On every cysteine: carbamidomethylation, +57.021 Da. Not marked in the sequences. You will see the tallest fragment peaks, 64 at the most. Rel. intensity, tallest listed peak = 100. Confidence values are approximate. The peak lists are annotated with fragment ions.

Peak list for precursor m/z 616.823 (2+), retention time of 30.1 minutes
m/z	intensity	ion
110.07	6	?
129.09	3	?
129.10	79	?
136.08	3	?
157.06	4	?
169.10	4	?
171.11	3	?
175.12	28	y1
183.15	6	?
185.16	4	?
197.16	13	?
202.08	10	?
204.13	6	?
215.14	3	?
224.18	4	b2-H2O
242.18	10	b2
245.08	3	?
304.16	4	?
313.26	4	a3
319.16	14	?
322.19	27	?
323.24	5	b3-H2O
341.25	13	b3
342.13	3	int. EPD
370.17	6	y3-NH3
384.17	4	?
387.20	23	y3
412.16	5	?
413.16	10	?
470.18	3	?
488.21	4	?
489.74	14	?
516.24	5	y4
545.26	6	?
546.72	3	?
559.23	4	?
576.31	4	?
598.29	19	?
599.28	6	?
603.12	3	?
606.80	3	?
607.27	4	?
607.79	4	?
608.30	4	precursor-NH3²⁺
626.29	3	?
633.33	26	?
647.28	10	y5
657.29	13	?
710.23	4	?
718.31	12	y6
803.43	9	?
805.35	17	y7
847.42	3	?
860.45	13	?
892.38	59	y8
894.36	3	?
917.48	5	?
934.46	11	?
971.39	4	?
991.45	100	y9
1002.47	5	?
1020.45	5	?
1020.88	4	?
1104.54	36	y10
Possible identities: {"KIVSSAMEPDR": 0.90}
Modifications: none
Chemical formula: C51H89N15O18S
Calculated monoisotopic mass: 1231.6231 Da
Bonds covered: 9 of 10
Taxon: Homo sapiens
Observed mass: 1231.631 Da

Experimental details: Sample from Homo sapiens. The data were collected using HCD fragmentation.